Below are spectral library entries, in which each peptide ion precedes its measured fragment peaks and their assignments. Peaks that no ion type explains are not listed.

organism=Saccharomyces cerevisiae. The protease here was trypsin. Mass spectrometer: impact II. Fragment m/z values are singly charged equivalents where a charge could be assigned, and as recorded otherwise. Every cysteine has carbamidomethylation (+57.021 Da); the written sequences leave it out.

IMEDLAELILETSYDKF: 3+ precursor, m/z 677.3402
x: 300.152, rel_int: 141, ion: int(DLA)
x: 409.207, rel_int: 123, ion: y3
x: 467.176, rel_int: 231, ion: int(TSYD)
x: 501.733, rel_int: 284, ion: y8^2+
x: 572.277, rel_int: 339, ion: y4
x: 659.297, rel_int: 264, ion: y5
x: 673.319, rel_int: 200, ion: b6
x: 705.861, rel_int: 135, ion: y12-18^2+
x: 760.349, rel_int: 496, ion: y6
x: 802.366, rel_int: 915, ion: b7
x: 871.394, rel_int: 286, ion: y7-18
x: 889.393, rel_int: 999, ion: y7
x: 915.435, rel_int: 474, ion: b8
x: 1002.470, rel_int: 496, ion: y8
x: 1028.531, rel_int: 276, ion: b9
x: 1353.721, rel_int: 149, ion: b12-18
ID confidence: secure, 99%